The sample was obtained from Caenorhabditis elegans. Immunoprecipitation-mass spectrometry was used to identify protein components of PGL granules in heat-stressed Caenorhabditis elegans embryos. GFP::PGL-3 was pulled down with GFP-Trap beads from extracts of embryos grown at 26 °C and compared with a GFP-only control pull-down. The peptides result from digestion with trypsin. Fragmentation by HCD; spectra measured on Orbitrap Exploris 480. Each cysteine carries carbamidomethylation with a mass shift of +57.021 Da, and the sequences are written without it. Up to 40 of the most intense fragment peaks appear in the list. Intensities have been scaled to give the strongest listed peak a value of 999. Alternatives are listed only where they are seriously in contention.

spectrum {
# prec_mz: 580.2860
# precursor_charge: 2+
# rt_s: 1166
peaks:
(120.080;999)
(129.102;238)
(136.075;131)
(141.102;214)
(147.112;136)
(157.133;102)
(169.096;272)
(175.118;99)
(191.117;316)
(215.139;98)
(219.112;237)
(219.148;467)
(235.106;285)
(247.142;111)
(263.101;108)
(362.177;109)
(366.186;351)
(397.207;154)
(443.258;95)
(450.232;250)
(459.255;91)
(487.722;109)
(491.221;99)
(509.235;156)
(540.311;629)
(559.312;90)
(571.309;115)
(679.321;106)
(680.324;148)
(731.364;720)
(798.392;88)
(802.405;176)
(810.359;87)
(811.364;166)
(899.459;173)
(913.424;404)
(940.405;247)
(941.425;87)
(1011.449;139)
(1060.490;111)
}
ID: VFDEEPPAQK (99%)
Mods: none
Molecular formula: C52H78N12O18
Calculated mass: 1158.5557 Da
Precursor mass error: +1.5 ppm
Share of listed intensity explained: 38%
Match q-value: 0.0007
Organism: Caenorhabditis elegans
Peak labels: 120.080 = imm F, 129.102 = y1-H2O, 147.112 = y1, 219.148 = a2, 247.142 = b2, 443.258 = y4, 540.311 = y5, 798.392 = y7, 913.424 = y8, 1060.490 = y9